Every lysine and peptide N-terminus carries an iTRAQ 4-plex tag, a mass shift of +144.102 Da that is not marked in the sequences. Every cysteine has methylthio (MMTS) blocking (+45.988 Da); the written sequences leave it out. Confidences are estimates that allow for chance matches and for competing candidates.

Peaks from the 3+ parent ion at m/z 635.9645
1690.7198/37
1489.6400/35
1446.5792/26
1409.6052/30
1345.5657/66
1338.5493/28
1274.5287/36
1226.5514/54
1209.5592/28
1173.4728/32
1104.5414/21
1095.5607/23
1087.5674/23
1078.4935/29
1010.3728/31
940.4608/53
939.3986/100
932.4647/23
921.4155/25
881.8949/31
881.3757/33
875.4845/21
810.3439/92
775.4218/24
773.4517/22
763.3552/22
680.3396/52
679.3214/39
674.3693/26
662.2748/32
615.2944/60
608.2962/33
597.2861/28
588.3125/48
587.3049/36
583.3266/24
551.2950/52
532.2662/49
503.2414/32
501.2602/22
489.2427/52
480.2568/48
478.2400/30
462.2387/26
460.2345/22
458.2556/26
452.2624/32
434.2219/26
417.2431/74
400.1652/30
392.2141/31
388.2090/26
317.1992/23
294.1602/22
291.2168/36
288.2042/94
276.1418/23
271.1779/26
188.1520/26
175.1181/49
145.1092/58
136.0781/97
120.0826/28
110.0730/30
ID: ATYAEMREMFDEIR
Conf.: confident, 99%
Not ruled out: -
Modified residues: only the fixed ones
Elemental formula: C79[13C]3H128N21[15N]O26S2
Calculated mass: 1904.8883 Da
Share of listed intensity explained: 39%
Bond coverage: 8 of 13
Peak assignments:
| m/z | ion |
|---|---|
| 175.1181 | y1+ |
| 288.2042 | y2+ |
| 417.2431 | y3+ |
| 532.2662 | y4+ |
| 1226.5514 | y9+ |
| 317.1992 | b2+ |
| 480.2568 | b3+ |
| 551.2950 | b4+ |
| 680.3396 | b5+ |
| 1489.6400 | b11+ |
| 271.1779 | y2-NH3+ |
| 921.4155 | y7-H2O+ |
| 1409.6052 | y11-NH3+ |
| 462.2387 | b3-H2O+ |
| 1078.4935 | b8-H2O+ |
| 1209.5592 | b9-H2O+ |
| 188.1520 | a1+ |
| 452.2624 | a3+ |
| 120.0826 | imm. F |
| 136.0781 | imm. Y |
| 145.1092 | whole tag |

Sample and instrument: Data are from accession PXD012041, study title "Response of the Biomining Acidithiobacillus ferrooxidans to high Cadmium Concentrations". This one is from Acidithiobacillus ferrooxidans ATCC 53993. Sample details: strain: ATCC 53993; material: cells; itraq mix: control (114), adapted to 100 mM CdSO4 (115), 60 min shock in 75 mM CdSO4 (116). The enzyme used for digestion was trypsin. Measurements were performed with TripleTOF 5600 as the instrument.